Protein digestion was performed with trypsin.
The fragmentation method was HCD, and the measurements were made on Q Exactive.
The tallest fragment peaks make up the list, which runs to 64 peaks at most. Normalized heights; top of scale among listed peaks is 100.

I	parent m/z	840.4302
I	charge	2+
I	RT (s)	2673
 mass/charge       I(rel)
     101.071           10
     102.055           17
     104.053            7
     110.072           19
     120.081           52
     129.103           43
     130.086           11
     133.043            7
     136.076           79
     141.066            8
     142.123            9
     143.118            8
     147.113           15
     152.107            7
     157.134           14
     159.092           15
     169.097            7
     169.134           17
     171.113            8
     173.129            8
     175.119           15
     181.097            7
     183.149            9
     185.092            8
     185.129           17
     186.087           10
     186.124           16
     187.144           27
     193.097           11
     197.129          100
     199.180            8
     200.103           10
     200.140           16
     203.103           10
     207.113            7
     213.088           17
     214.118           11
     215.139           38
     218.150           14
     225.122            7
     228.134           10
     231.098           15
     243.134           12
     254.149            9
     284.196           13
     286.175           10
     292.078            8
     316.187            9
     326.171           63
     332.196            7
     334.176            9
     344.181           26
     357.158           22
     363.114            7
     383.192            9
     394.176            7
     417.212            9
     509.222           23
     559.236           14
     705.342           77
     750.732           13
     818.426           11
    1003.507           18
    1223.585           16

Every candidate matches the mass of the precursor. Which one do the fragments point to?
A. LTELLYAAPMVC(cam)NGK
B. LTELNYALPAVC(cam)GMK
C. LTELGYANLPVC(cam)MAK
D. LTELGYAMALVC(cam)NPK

C: LTELGYANLPVC(cam)MAK.

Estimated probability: 0.99
Peak assignments:
- imm. E, 102.055
- imm. M, 104.053
- y1-H2O, 129.103
- y1-NH3, 130.086
- imm. C(cam), 133.043
- imm. Y, 136.076
- int LG-CO, 143.118
- y1, 147.113
- int LG, 171.113
- int AN, 186.087
- a2, 187.144
- b2-H2O, 197.129
- y2-H2O, 200.140
- int TE-CO, 203.103
- int TE-H2O, 213.088
- b2, 215.139
- y2, 218.150
- int EL-H2O, 225.122
- int NL, 228.134
- int TE, 231.098
- int EL, 243.134
- int C(cam)M, 292.078
- a3, 316.187
- b3-H2O, 326.171
- int LGY, 334.176
- b3, 344.181
- int PVC(cam), 357.158
- int C(cam)MA, 363.114
- y4, 509.222
- int PVC(cam)MA, 559.236
- y6, 705.342
- y7, 818.426
- y9, 1003.507
- y11, 1223.585